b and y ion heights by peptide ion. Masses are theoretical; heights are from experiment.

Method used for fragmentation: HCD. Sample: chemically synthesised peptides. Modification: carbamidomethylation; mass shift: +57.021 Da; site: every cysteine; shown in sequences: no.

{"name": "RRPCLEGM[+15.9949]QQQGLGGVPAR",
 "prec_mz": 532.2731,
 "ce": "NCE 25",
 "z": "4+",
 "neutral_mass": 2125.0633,
 "m_z": [172.108,175.119,335.206,339.497,343.209,382.183,406.713,424.869,427.746,435.224,442.277,467.556,486.563,499.299,508.742,524.257,543.265,556.320,572.771,636.800,669.404,700.830,726.426,729.340,785.883,814.393,842.904,854.484,892.438],
 "I": [4,3,4,3,23,16,1,18,2,2,4,17,53,19,31,1,4,100,28,34,12,16,45,73,6,3,7,14,2],
 "annotation": ["y3++","y1","y7++","b8+++","y3","b9+++","b6++","b10+++","y9++","b7++","y4","b11+++","b12+++","y5","b8++","b13+++","b14+++","y6","b9++","b10++","y7","b11++","y8","b12++","b13++","b14++","b15++","y9","b16++"]}

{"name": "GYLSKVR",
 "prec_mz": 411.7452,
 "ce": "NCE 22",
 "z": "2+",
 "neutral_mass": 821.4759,
 "m_z": [175.119,221.092,245.161,274.187,301.703,334.176,383.235,402.282,421.208,489.314,549.303,602.398,648.372],
 "I": [6,42,2,8,66,13,15,16,4,100,1,77,3],
 "annotation": ["y1","b2","y4++","y2","y5++","b3","y6++","y3","b4","y4","b5","y5","b6"]}

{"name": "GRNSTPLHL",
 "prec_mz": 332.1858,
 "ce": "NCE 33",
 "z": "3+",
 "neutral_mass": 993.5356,
 "m_z": [132.102,214.130,240.152,269.161,328.173,382.245,415.205,479.298],
 "I": [4,28,9,100,32,16,21,20],
 "annotation": ["y1","b2","y4++","y2","b3","y3","b4","y4"]}

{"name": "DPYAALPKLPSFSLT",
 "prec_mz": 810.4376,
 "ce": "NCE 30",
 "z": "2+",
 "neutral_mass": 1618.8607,
 "m_z": [120.066,213.087,233.150,320.182,376.150,447.187,467.250,518.225,554.282,631.309,650.850,651.335,694.366,728.361,764.419,856.456,892.514,969.540,989.567,1102.651,1153.625,1173.688,1244.725,1300.694,1387.726,1407.788],
 "I": [3,23,14,2,50,60,2,100,1,63,2,54,5,2,10,1,3,16,80,17,3,19,12,2,8,4],
 "annotation": ["y1","b2","y2","y3","b3","b4","y4","b5","y5","b6","b12++","y6","b13++","b7","y7","b8","y8","b9","y9","y10","b11","y11","y12","b12","b13","y13"]}

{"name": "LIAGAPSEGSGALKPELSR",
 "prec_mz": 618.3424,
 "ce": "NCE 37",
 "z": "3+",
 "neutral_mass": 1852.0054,
 "m_z": [175.119,227.175,601.330,622.336,714.378,729.425,813.926,842.509,913.547,1057.600,1114.621,1330.696],
 "I": [43,40,81,19,100,29,19,14,23,17,29,16],
 "annotation": ["y1","b2","y5","y12++","y14++","y6","y17++","y7","y8","y10","y11","y13"]}

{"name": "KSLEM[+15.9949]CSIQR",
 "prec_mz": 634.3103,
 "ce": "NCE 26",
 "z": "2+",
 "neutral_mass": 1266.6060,
 "m_z": [175.119,216.134,303.178,329.218,458.261,470.205,503.294,526.747,570.263,663.324,765.327,810.360,852.359,939.402,965.443,1052.486,1093.502,1139.518],
 "I": [27,15,13,9,19,3,14,14,21,24,3,40,3,43,14,40,13,100],
 "annotation": ["y1","b2","y2","b3","b4","y7++","y4","y8++","y9++","y5","b6","y6","b7","y7","b8","y8","b9","y9"]}

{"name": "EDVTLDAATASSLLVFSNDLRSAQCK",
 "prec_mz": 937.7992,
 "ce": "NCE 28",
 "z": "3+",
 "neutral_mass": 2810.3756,
 "m_z": [147.113,245.077,307.143,344.145,445.193,558.277,663.317,673.304,712.851,825.935,862.456,869.451,912.967,948.486,977.483,999.010,1034.528,1070.047,1091.526,1127.560,1153.579,1178.558,1184.102,1234.626,1325.627,1424.695,1537.779],
 "I": [7,57,17,24,22,7,7,9,6,7,10,14,22,20,8,63,68,46,11,100,7,29,38,46,31,15,9],
 "annotation": ["y1","b2","y2","b3","b4","b5","y11++","b6","y12++","y14++","y7","y15++","y16++","y17++","y8","y18++","y19++","y20++","y9","y21++","b22++","y10","y22++","y23++","y11","y12","y13"]}

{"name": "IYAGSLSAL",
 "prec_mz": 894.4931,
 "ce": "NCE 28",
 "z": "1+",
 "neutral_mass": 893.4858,
 "m_z": [132.102,203.139,277.155,290.171,348.192,403.255,405.213,490.287,492.245,547.309,605.329,618.346,692.361,763.398,781.409],
 "I": [4,11,57,26,31,16,24,9,100,18,54,43,28,38,12],
 "annotation": ["y1","y2","b2","y3","b3","y4","b4","y5","b5","y6","b6","y7","b7","b8","y8"]}

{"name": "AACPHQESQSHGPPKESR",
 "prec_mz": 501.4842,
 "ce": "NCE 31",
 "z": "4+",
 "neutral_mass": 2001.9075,
 "m_z": [143.081,262.151,303.112,385.711,535.257,567.608,581.262,620.952,644.631,669.823,713.394,733.853,770.416,802.382,850.909],
 "I": [18,13,12,7,94,100,8,89,58,18,10,17,13,20,16],
 "annotation": ["b2","y2","b3","y7++","y14+++","y15+++","b16+++","y16+++","y17+++","y12++","y6","y13++","y7","y14++","y15++"]}

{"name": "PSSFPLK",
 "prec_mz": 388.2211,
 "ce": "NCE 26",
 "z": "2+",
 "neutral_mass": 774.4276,
 "m_z": [147.113,185.092,260.197,357.250,419.193,504.318,516.245,591.350,678.382],
 "I": [46,18,14,42,20,9,8,31,100],
 "annotation": ["y1","b2","y2","y3","b4","y4","b5","y5","y6"]}

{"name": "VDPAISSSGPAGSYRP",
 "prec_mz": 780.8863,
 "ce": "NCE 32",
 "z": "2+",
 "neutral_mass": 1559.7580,
 "m_z": [116.071,215.103,272.172,312.155,383.193,435.235,489.736,496.277,522.267,533.252,579.289,583.309,589.794,625.312,650.326,670.341,673.839,731.352,747.378,757.373,804.400,814.394,891.432,978.464,1065.496,1178.580,1249.617,1346.670],
 "I": [1,4,4,9,24,3,1,14,3,1,7,4,3,1,1,1,34,1,18,1,26,1,24,37,100,25,9,5],
 "annotation": ["y1","b2","y2","b3","b4","y3","y10++","b5","y4","y11++","y5","b6","y12++","y13++","y6","b7","y14++","y15++","y7","b8","y8","b9","y9","y10","y11","y12","y13","y14"]}

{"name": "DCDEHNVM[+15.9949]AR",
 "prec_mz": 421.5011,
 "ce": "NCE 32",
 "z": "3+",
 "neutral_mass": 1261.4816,
 "m_z": [175.119,246.156,276.065,372.185,393.191,436.706,492.260,494.219,606.303,743.362],
 "I": [62,65,55,100,71,31,43,81,99,26],
 "annotation": ["y1","y2","b2","y6++","y3","y7++","y4","y8++","y5","y6"]}